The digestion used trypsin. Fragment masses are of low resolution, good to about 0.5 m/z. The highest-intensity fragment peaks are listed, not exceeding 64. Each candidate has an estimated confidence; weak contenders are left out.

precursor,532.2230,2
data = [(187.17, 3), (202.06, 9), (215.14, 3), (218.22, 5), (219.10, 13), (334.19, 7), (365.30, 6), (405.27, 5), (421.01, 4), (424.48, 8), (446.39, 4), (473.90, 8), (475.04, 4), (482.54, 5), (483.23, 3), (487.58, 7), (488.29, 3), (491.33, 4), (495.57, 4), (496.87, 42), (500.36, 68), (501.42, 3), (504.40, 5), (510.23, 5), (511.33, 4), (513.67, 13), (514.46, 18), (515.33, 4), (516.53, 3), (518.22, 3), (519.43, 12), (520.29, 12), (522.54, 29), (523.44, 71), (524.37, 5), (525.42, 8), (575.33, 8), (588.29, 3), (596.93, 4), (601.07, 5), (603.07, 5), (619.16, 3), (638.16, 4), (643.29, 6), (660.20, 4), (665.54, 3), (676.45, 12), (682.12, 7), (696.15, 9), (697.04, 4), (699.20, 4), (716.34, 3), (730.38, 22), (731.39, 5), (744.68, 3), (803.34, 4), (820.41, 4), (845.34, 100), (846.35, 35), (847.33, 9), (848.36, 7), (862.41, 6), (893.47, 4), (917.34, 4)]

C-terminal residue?
Lysine, i.e. K.

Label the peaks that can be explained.
- y2+ +AK, 218.22
- y3+ +F, 365.30
- y5+ +DY, 643.29
- y6+ +S, 730.38
- y7+ +D, 845.34
- y8++ +M[+15.9949], 496.87
- b2+ +AM[+15.9949], 219.10
- b3+ +D, 334.19
- b6+ +SDY, 699.20
- b8+ +FA, 917.34
- b2-NH3+, 202.06
- b5-H2O+, 518.22
- prec-H2O++, 523.44
- y6+ iso1, 731.39

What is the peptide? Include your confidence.
AM[+15.9949]DSDYFAK [99%]